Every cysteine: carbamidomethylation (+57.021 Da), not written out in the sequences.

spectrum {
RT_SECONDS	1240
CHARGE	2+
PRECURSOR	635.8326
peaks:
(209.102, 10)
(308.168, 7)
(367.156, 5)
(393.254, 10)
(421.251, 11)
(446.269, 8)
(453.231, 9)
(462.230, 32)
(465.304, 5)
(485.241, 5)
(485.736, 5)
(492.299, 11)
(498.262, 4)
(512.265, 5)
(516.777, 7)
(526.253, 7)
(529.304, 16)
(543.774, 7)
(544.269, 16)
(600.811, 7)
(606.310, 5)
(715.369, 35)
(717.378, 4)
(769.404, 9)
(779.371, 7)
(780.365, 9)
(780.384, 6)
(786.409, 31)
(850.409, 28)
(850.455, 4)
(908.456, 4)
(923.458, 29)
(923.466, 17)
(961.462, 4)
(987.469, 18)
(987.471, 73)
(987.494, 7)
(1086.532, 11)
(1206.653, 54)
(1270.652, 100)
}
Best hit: AIVHAGEM[+15.9949]ALSR
Confidence: 0.90
Not ruled out: nothing close
Mods: oxidation on M8; Molecular formula: C53H91N17O17S; Monoisotopic mass: 1269.6500 Da; Share of listed intensity explained: 45%; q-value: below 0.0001; Protein: Gluconate 2-dehydrogenase (CCNA_02230, A0A0H3C9W1); Taxon: Caulobacter vibrioides; Residues whose order the peaks leave open: A1-I2, G6-M8, A9-R12
Identified fragments: y4 446.269, y7 779.371, y8 850.409, y9 987.469, y10 1086.532, y10 2+ 543.774, b4 421.251, b5 492.299, y7-CH4SO 715.369, y8-CH4SO 786.409, y9-CH4SO 923.466, y9-H2O 2+ 485.241, precursor 1270.652

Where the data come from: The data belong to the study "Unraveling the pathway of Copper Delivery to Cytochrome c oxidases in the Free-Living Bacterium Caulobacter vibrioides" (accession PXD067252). The sample was sourced from Caulobacter vibrioides NA1000. Sample conditions: strain: NA1000; material: whole cells. Protein cleavage by trypsin. Acquired on timsTOF Pro.